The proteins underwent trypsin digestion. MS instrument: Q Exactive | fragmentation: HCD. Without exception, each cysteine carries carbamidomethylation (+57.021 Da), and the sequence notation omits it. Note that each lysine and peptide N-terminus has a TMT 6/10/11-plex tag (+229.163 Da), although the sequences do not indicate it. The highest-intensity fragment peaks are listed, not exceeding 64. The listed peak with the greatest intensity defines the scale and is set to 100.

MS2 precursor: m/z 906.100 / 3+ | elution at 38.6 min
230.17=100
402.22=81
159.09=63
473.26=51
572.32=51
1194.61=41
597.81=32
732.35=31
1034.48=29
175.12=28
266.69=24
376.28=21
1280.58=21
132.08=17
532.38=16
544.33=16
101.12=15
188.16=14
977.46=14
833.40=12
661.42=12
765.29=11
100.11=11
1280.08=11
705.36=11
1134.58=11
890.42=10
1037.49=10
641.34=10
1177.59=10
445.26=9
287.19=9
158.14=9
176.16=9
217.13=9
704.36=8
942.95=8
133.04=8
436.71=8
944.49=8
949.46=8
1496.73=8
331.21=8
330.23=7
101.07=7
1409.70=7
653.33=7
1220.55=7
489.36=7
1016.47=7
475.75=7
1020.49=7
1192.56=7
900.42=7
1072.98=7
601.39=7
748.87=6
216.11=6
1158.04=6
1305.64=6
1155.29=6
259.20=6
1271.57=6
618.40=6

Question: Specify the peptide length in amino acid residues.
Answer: 20 residues in total.

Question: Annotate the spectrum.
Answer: 175.12 [y1]; 532.38 [y2]; 266.69 [y2^2]; 661.42 [y3]; 331.21 [y3^2]; 475.75 [y5^2]; 1194.61 [y7]; 597.81 [y7^2]; 1409.70 [y9]; 705.36 [y9^2]; 1496.73 [y10]; 748.87 [y10^2]; 1072.98 [y16^2]; 1158.04 [y18^2]; 287.19 [b1]; 402.22 [b2]; 473.26 [b3]; 572.32 [b4]; 732.35 [b5]; 833.40 [b6]; 890.42 [b7]; 977.46 [b8]; 1034.48 [b9]; 1220.55 [b10]; 1177.59 [y7-NH3]; 1305.64 [y8-NH3]; 653.33 [y8-NH3^2]; 1016.47 [b9-H2O]; 259.20 [a1]; 445.26 [a3]; 544.33 [a4]; 704.36 [a5]; 949.46 [a8]; 1192.56 [a10]; 900.42 [p-NH3^3]; 101.07 [imm Q]; 133.04 [imm C(cam)]; 159.09 [imm W]; 230.17 [whole tag]

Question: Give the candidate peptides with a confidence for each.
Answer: GDAVCTGSGWSSQPFCEEKR
Est. probability: 0.99

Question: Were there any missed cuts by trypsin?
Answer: Missed after K19; count 1.

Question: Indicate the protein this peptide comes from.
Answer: Complement factor H (Cfh, P06909), residues 247 to 266.

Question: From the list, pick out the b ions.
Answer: b1, b2, b3, b4, b5, b6, b7, b8, b9 and b10.